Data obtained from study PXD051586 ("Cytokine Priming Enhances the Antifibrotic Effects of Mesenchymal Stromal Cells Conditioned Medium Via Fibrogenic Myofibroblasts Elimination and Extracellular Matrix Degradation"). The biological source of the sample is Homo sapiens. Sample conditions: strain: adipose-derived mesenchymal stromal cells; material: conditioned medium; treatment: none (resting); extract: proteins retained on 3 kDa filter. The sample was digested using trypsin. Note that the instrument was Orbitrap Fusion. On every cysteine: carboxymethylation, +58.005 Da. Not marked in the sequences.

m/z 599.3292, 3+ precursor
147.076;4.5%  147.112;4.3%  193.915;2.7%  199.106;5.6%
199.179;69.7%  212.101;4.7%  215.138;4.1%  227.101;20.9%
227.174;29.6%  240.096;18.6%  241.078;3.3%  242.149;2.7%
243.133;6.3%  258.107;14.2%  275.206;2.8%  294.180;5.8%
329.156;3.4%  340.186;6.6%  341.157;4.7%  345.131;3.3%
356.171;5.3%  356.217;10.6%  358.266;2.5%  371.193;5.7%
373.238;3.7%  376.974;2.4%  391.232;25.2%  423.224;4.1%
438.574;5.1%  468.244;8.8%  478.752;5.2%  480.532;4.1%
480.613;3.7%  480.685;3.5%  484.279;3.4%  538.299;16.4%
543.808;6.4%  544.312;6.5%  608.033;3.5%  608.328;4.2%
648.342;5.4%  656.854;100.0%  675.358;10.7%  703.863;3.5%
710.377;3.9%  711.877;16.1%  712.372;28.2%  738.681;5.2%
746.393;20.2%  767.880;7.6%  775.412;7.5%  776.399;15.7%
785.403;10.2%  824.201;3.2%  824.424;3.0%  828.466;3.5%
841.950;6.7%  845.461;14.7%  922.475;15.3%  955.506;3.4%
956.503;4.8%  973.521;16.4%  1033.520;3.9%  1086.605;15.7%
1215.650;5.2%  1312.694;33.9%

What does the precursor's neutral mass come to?
1794.966 Da [(m/z − 1.00728) × 3].

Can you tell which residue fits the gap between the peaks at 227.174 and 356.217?
With a residue mass of 129.043, glutamate (E) matches the gap of 129.043.

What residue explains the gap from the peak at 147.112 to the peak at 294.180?
The interval measures 147.068 and matches phenylalanine (F), residue mass 147.068.

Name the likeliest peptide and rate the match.
LLEQPEIQVAHFPFK 99%

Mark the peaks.
147.112 → y1
199.106 → int PE-CO
199.179 → a2
215.138 → int LE-CO
227.101 → int PE
227.174 → b2
240.096 → int EQ-H2O
242.149 → int IQ
243.133 → int LE
258.107 → int EQ
294.180 → y2
340.186 → int PEI
356.171 → int AHF
356.217 → b3
371.193 → int LEQ
391.232 → y3
468.244 → int LEQP
478.752 → y8-NH3 2+
484.279 → b4
538.299 → y4
543.808 → y9 2+
544.312 → y9 2+ M+1
608.328 → y10 2+
648.342 → y11-NH3 2+
656.854 → y11 2+
675.358 → y5
710.377 → b6
711.877 → y12-H2O 2+
712.372 → y12-NH3 2+
746.393 → y6
776.399 → y13-H2O 2+
785.403 → y13 2+
841.950 → y14 2+
845.461 → y7
956.503 → y8-NH3
973.521 → y8
1086.605 → y9
1215.650 → y10
1312.694 → y11